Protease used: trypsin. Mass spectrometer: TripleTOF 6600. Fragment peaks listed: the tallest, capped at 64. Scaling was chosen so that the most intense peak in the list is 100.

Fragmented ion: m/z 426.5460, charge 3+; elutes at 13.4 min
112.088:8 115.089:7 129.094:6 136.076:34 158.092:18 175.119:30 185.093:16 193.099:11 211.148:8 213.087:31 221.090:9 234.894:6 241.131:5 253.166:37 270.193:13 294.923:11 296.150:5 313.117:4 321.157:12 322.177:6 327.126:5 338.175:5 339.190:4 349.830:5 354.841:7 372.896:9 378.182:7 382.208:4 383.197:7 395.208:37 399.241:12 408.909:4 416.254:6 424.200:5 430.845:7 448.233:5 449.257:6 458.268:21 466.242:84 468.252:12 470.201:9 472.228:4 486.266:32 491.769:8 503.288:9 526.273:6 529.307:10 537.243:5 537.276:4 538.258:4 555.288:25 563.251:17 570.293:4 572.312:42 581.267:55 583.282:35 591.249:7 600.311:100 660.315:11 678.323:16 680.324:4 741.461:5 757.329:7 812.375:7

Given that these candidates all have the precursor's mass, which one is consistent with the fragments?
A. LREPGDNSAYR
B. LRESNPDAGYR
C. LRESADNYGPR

Best fit: B
Tally of matched b and y ions: 3 for A, 9 for B and 4 for C.

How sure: 99%
Peaks accounted for:
175.119  y1
395.208  y3
466.242  y4
581.267  y5
678.323  y6
270.193  b2
399.241  b3
486.266  b4
600.311  b5
158.092  y1-NH3
321.157  y2-NH3
378.182  y3-NH3
448.233  y4-H2O
563.251  y5-H2O
660.315  y6-H2O
253.166  b2-NH3
382.208  b3-NH3
468.252  b4-H2O
583.282  b5-NH3
572.312  a5
185.093  int PD-CO
213.087  int PD
112.088  imm R-NH3
136.076  imm Y